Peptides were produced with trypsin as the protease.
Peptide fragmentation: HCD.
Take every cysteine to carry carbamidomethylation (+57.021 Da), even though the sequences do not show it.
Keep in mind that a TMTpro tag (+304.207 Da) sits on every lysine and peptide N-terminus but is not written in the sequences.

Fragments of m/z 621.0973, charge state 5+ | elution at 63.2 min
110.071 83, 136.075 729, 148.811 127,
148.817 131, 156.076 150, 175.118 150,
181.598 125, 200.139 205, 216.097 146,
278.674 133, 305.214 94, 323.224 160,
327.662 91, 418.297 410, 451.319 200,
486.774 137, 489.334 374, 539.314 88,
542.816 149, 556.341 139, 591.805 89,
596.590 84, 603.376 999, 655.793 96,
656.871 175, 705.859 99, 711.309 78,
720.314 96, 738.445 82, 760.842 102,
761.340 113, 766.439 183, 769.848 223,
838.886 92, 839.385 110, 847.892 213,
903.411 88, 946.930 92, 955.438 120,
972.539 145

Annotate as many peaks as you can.
y1 +R at 175.118, y4^2 +S[Phospho]RR at 327.662, b1 +L at 418.297, b2 +A at 489.334, b3 +N at 603.376, b4 +Y at 766.439, y4-H3PO4 at 556.341, y4-H3PO4^2 at 278.674, y10-H3PO4^2 at 655.793, y11-H3PO4^2 at 720.314, y12-H3PO4^2 at 769.848, y14-H3PO4^2 at 847.892, y16-H3PO4^2 at 955.438, a4 at 738.445, int(TN) at 216.097, imm H at 110.071, imm Y at 136.075, intact tag at 305.214

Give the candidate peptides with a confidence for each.
LANYTNLSQGVVEHEEDEDS[Phospho]RRR
Assignment confidence: 99%
Other contenders: none found